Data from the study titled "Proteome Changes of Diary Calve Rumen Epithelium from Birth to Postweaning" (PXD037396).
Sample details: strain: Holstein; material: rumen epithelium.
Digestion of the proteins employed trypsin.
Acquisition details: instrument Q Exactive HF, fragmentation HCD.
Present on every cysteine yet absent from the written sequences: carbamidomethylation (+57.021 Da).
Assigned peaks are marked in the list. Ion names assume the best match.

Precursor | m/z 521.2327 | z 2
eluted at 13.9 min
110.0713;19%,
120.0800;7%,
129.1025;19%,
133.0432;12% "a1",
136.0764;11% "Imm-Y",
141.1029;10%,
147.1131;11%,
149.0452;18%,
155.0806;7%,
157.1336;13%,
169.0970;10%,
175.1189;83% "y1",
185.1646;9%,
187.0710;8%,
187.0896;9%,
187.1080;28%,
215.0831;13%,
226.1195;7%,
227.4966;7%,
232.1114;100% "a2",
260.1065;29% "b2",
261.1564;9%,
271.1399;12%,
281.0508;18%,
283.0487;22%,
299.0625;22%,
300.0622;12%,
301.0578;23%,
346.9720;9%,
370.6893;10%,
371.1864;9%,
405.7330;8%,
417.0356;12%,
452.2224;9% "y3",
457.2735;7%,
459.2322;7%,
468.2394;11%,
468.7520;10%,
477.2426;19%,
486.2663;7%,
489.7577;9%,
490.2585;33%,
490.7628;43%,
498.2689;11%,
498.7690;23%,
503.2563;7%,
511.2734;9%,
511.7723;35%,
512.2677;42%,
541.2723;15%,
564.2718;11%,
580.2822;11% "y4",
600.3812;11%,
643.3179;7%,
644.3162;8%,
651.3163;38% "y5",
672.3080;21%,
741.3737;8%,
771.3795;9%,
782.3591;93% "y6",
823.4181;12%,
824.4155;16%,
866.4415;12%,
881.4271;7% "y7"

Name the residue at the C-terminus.
That is arginine (R).

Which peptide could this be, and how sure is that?
* CVMAQYNR - 99%

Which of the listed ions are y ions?
y1, y3, y4, y5, y6 and y7.

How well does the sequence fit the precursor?
The mass error is -2.2 ppm, as the calculated m/z is 521.2339.

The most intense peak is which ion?
Ion a2 is the peak at m/z 232.1114: the first 2 residues (CV), charge 1+, minus CO.

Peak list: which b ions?
b2.